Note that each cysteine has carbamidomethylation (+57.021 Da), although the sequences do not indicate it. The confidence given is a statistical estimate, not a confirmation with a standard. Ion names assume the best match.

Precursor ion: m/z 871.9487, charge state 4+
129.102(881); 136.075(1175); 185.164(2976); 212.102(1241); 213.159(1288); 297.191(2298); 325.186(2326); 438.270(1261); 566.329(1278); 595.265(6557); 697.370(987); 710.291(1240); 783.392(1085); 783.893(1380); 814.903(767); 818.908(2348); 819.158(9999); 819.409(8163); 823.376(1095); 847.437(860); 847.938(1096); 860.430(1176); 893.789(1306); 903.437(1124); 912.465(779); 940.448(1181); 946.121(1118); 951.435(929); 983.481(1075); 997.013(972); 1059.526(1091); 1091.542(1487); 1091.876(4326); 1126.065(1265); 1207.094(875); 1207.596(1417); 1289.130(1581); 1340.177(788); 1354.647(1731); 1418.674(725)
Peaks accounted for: 595.265 [y4] | 710.291 [y5] | 823.376 [y6] | 951.435 [y7] | 783.392 [y12²⁺] | 847.437 [y13²⁺] | 997.013 [y16²⁺] | 1207.094 [y19²⁺] | 983.481 [y23³⁺] | 1091.542 [y27³⁺] | 818.908 [y27⁴⁺] | 213.159 [b2] | 185.164 [a2] | 212.102 [int(PGG)] | 325.186 [int(LPGG)] | 438.270 [int(PGGIL)] | 566.329 [int(PGGILQ)] | 136.075 [immonium Y] | 783.893 [y12²⁺+i] | 847.938 [y13²⁺+i] | 1091.876 [y27³⁺+i] | 1207.596 [y19²⁺+i]
Leading candidate: VLPGGILQMYYEQGLEKPFKEIQLDPYCR, 90%
PTMs: only the fixed ones
Chemical formula: C160H246N38O45S2
Calculated monoisotopic mass: 3483.7571 Da
Precursor mass error: +2.5 ppm
Intensity explained: 51%
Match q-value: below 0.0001
From protein: Stonin-1 (STON1, Q9Y6Q2)
Position in protein: 301-329

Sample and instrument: Source species: Homo sapiens. The protease used was trypsin. Acquired on Orbitrap Fusion Lumos with HCD.